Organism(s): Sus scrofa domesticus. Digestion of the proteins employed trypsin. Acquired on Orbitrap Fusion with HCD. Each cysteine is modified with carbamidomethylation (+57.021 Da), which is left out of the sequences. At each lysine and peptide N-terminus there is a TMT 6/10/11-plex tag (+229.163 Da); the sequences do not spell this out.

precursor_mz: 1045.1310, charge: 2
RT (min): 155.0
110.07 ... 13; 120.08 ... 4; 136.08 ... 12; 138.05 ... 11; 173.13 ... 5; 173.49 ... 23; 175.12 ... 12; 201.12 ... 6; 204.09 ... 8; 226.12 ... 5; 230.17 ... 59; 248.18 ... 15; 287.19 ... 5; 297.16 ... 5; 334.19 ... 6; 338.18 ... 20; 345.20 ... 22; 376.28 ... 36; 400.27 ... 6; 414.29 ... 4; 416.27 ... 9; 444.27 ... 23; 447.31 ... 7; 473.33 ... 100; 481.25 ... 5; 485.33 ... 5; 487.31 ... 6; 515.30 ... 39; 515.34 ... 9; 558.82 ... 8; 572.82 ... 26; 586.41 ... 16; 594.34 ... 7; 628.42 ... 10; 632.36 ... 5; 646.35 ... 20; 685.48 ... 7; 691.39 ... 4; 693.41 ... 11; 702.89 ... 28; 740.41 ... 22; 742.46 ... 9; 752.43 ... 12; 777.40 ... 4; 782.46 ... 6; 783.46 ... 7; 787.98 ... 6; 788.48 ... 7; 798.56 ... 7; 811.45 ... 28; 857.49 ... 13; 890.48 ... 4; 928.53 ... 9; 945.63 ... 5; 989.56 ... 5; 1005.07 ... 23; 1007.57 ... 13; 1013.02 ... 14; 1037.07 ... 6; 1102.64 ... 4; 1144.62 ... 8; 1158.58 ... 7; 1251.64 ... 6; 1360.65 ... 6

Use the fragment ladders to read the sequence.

The 2+ precursor ion, m/z 1045.1310, has neutral mass 2088.247 Da.

y series, read from the C-terminus, starting from water plus a proton (19.018):
y1 376.28: +357.26 = K(+229.16)
y2 473.33: +97.05 = P
y3 586.41: +113.08 = L/I
y4 685.48: +99.07 = V
y5 798.56: +113.08 = L/I
y6 945.63: +147.07 = F
MH+ exceeds the last y ion by 1143.62, corresponding to an unread stretch

b ions read from the N-terminal end; the starting point is a proton (1.007):
b1 345.20: +344.19 = D with the terminal +229.16
b2 444.27: +99.07 = V
b3 515.30: +71.03 = A
b5 740.41: +225.11 = a gap that could be P + Q
b6 811.45: +71.04 = A
b8 1007.57: +196.12 = a gap that could be P + V
b9 1144.62: +137.05 = H

Result: DVA<225.11>A<196.12>HFLVLPK, incomplete where a mass is shown. Each L may be isoleucine.

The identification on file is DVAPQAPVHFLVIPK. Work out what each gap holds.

PQ weighs 225.111, for the gap of 225.11.
PV weighs 196.121, for the gap of 196.12.
Peptide mass: 2088.250 Da (calculated).

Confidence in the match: 99%
Assigned peaks:
110.07	imm H
120.08	imm F
226.12	int. PQ
230.17	whole tag
297.16	int. APQ
334.19	int. PVH
345.20	b(1)
376.28	y(1)
416.27	a(2)
444.27	b(2)
473.33	y(2)
481.25	int. PVHF
487.31	a(3)
515.30	b(3)
572.82	b(9)²⁺
586.41	y(3)
594.34	b(4)-H2O
646.35	b(10)²⁺
685.48	y(4)
693.41	int. PVHFLV
702.89	b(11)²⁺
740.41	b(5)
752.43	b(12)²⁺
783.46	a(6)
787.98	y(12)²⁺
788.48	y(12)²⁺ M+1
798.56	y(5)
811.45	b(6)
857.49	b(14)²⁺
890.48	b(7)-H2O
945.63	y(6)
989.56	b(8)-H2O
1007.57	b(8)
1144.62	b(9)